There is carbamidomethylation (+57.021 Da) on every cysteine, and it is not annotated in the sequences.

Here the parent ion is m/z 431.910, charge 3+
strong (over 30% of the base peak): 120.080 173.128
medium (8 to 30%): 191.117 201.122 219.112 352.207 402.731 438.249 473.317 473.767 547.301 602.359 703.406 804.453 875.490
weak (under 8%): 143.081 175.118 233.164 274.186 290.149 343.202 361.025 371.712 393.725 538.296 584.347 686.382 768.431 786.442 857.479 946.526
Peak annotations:
175.118,y1
274.186,y2
473.317,y4
602.359,y5
703.406,y6
352.207,y6^2
804.453,y7
402.731,y7^2
875.490,y8
438.249,y8^2
946.526,y9
473.767,y9^2
547.301,y10^2
201.122,b2
584.347,y5-H2O
686.382,y6-NH3
343.202,y6-H2O^2
786.442,y7-H2O
393.725,y7-H2O^2
857.479,y8-H2O
538.296,y10-H2O^2
173.128,a2
143.081,internal AA
191.117,internal FA-CO
219.112,internal FA
290.149,internal FAA
120.080,imm F
Putative peptide: SLFAATTEAKVR
Confidence: 99%
Modifications: none
Calculated mass: 1292.7089 Da
Explained intensity: 98%
Backbone bonds with an ion: 9 of 11
Protein's organism: Mycolicibacterium smegmatis

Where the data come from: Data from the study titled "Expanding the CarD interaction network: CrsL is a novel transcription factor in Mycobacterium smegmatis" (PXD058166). Species of origin: Mycolicibacterium smegmatis. The sample: material: cells; genotype: wild type (untagged); time: exponential phase (6 h); medium: Middlebrook 7H9 with 0.2% glycerol and 0.05% Tween 80; extract: anti-FLAG immunoprecipitation eluate. Enzyme used for proteolysis: trypsin. Instrument = Orbitrap Fusion Lumos; fragmentation = HCD.